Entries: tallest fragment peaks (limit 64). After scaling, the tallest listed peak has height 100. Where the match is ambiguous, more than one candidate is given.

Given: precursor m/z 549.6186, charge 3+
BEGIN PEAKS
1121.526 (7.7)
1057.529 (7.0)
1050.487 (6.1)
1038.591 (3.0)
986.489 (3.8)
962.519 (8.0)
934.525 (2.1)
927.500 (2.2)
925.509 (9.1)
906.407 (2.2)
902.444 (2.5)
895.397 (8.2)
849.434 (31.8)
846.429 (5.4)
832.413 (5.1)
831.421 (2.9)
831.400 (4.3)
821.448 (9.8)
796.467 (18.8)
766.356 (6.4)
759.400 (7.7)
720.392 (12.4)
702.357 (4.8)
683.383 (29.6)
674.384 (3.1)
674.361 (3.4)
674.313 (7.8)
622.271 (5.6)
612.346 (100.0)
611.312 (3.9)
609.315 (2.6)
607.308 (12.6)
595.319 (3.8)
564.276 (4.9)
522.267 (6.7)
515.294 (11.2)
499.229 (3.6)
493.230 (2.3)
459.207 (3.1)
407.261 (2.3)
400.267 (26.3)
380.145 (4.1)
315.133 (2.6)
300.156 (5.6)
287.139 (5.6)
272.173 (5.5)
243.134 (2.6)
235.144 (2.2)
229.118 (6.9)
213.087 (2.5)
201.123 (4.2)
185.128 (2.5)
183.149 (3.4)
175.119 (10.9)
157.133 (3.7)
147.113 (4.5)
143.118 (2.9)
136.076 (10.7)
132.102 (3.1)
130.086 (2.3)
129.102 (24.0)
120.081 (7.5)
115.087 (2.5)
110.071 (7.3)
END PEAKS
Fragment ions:
129.102 y1-H2O
130.086 y1-NH3
147.113 y1
201.123 a2
229.118 b2
300.156 b3
759.400 y6
846.429 y7
986.489 y9-CH4SO
1050.487 y9
1057.529 y10-CH4SO
1121.526 y10
ID: IDAIIAGM[Oxidation]SPTEERK
Assignment confidence: fairly confident
Close rivals: -
Theoretical neutral mass: 1645.8345 Da; Precursor mass error: -0.3 ppm; Matched intensity: 16%; Cleavages seen: 7 of 14

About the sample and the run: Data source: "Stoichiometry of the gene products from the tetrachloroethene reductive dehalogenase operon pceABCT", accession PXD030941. Protein digestion was performed with trypsin. Instrument: Orbitrap Exploris 480.